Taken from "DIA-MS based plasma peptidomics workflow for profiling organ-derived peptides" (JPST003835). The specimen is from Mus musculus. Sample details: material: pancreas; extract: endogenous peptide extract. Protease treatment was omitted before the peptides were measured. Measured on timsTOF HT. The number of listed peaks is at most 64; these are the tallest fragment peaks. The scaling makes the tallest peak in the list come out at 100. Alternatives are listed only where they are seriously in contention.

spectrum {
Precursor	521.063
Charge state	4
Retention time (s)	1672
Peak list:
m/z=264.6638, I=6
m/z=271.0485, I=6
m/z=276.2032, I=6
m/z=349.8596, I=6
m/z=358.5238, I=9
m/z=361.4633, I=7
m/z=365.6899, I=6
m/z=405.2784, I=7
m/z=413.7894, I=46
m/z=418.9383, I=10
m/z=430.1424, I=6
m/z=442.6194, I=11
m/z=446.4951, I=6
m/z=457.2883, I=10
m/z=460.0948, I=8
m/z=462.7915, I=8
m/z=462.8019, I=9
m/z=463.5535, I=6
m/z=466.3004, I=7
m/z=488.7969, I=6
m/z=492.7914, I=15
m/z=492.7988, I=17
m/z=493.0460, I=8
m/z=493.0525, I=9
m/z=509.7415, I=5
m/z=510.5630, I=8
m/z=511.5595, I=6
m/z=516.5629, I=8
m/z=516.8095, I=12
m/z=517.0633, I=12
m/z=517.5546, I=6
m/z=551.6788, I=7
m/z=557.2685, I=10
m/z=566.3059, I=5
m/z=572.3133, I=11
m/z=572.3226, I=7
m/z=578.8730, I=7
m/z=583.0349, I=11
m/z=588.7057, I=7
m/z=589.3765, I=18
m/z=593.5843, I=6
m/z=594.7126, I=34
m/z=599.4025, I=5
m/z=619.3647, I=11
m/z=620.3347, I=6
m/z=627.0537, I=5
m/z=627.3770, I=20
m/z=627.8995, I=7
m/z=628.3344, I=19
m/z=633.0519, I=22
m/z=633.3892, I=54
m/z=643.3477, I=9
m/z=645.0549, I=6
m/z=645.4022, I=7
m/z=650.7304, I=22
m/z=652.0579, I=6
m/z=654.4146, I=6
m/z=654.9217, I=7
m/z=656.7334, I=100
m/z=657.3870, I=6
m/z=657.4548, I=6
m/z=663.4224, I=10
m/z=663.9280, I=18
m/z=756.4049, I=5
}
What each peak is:
413.7894  y6^2
627.8995  y10^2
418.9383  y10^3
663.4224  y11^2 +A
442.6194  y11^3
594.7126  y15^3
633.0519  y16^3 +D
656.7334  y17^3 +A
492.7988  y17^4
557.2685  b5
756.4049  b7 +AK
628.3344  b12^2
405.2784  y6-NH3^2
462.7915  y7-NH3^2
654.4146  y11-H2O^2
516.5629  prec-H2O^4
516.8095  prec-NH3^4
457.2883  int(TRAK)
493.0460  y17^4 13C
493.0525  y17^4 13C
517.0633  prec-NH3^4 13C
654.9217  y11-H2O^2 13C
Likeliest peptide: (ac)-AADTRAKAVTLDLRRRLL - strong
Chemical formula: C89H161N31O26; Bond coverage: 7 of 17; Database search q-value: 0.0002; Protein: 5-phosphohydroxy-L-lysine phospho-lyase (Phykpl, Q8R1K4); Residues: 2-19; Species: Mus musculus; Observed mass: 2080.223 Da; Residues the ladder does not order: T4-R5, A6-K7, V9-D12, L13-L18